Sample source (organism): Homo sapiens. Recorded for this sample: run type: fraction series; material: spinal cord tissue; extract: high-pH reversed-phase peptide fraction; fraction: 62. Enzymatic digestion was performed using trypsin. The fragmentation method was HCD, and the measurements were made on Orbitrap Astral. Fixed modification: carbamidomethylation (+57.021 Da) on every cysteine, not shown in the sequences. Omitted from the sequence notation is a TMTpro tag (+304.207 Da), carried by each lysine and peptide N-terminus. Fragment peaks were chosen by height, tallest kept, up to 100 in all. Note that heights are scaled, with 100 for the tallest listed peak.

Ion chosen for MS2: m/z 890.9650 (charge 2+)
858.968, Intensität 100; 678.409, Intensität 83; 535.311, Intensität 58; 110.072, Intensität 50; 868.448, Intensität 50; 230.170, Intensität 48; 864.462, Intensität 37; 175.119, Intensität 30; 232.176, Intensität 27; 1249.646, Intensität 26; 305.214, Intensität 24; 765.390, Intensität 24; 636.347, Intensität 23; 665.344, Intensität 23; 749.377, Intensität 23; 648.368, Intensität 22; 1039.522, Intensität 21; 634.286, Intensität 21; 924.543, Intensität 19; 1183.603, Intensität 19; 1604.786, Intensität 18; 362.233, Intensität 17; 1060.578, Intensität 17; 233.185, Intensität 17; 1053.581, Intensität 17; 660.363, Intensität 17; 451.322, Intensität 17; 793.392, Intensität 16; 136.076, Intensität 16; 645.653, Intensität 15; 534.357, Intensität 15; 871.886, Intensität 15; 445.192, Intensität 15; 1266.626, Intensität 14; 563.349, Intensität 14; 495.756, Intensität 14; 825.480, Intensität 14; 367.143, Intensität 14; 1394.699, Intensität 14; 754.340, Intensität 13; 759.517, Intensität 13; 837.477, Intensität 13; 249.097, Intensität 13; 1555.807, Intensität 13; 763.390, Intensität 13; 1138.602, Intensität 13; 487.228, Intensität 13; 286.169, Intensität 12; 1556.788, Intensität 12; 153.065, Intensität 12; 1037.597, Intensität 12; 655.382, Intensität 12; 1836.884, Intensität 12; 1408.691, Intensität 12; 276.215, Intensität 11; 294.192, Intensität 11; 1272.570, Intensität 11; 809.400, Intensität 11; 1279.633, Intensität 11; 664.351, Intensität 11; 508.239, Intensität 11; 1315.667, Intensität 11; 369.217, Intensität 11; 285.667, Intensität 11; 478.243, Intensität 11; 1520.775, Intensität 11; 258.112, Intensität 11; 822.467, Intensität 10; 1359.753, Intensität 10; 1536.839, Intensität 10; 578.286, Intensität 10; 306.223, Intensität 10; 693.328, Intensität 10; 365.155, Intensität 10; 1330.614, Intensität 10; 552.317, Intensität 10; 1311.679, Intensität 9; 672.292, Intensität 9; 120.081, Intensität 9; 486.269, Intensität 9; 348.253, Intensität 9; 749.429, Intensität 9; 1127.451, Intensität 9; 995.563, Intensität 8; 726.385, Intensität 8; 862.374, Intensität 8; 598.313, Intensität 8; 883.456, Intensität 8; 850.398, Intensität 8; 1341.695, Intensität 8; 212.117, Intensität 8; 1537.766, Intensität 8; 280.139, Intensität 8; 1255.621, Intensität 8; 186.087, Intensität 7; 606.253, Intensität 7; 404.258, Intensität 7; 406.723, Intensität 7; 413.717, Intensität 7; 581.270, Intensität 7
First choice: TEEEVFSGM[+15.9949]K
Confidence: 90%
Not ruled out: none
Formula: C65[13C]14H127N13[15N]4O26S
Share of listed intensity explained: 23%
Protein match: Versican core protein (VCAN, P13611)
Protein positions: 716-725
Observed mass: 1779.915 Da
Stretches of unproven order: T1-E2, V5-F6
Marked peaks:
120.081  imm(F)
305.214  tag ion
451.322  y1
486.269  y6-NH3 2+
534.357  y2-CH4SO
535.311  b2
636.347  a3
655.382  y3
664.351  b3
793.392  b4
825.480  y5-CH4SO
858.968  precursor-CH4SO 2+
1039.522  b6
1183.603  b8
1266.626  b9-CH4SO
1311.679  y9-CH4SO
1330.614  b9